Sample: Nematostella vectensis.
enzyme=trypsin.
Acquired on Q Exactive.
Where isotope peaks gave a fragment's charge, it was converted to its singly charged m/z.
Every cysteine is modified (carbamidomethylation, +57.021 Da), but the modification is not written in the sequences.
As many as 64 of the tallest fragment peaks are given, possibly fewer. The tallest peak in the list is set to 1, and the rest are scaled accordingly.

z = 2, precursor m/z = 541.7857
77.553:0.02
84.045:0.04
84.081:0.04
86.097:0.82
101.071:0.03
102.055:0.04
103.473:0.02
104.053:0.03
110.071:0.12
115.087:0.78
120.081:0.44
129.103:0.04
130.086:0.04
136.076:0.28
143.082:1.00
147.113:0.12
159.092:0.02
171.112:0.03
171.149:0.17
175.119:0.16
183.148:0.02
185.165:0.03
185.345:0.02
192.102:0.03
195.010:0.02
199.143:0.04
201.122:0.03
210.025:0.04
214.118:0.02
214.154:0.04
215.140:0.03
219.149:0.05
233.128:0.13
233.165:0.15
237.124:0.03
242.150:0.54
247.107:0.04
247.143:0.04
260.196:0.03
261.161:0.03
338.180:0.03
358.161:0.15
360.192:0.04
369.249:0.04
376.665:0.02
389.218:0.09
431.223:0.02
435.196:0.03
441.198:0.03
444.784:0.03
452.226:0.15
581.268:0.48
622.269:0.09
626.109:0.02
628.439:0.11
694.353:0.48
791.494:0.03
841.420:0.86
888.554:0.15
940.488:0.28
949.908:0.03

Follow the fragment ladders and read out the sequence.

The uncharged mass of the precursor at m/z 541.7857 (2+) is 1081.557 Da.

y ladder as read from the C-terminus, with water plus a proton (19.018) as the base:
y1 175.119: +156.101 = R
y2 338.180: +163.061 = Y
y3 452.226: +114.046 = N
y4 581.268: +129.042 = E
y5 694.353: +113.085 = L/I
y6 841.420: +147.067 = F
y7 940.488: +99.068 = V
From the end of the y ladder to the whole peptide (MH+): 142.08 = possibly A + A

b ladder as read from the N-terminus, with a proton (1.007) as the base:
b? 143.082: +142.075 = possibly A + A
b? 242.150: +99.068 = V
b? 389.218: +147.068 = F

What the steps support is (142.075 Da)VFLENYR; they leave the rest open. Each L may be isoleucine.

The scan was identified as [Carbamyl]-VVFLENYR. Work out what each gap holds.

Gap 142.075 -> [Carbamyl]-V (142.074)
The peptide's calculated mass is 1081.556 Da.

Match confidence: 90%
Fragment annotation:
* 143.082 = b1
* 841.420 = y6
* 86.097 = immonium L/I
* 115.087 = a1
* 242.150 = b2
* 581.268 = y4
* 694.353 = y5
* 120.081 = immonium F
* 136.076 = immonium Y
* 940.488 = y7
* 175.119 = y1
* 452.226 = y3
* 233.165 = int. FL-CO
* 389.218 = b3
* 219.149 = int. VF-CO
* 214.154 = a2
* 247.143 = int. VF
* 102.055 = immonium E
* 84.045 = immonium E-H2O
* 435.196 = y3-NH3
* 338.180 = y2
* 261.161 = int. FL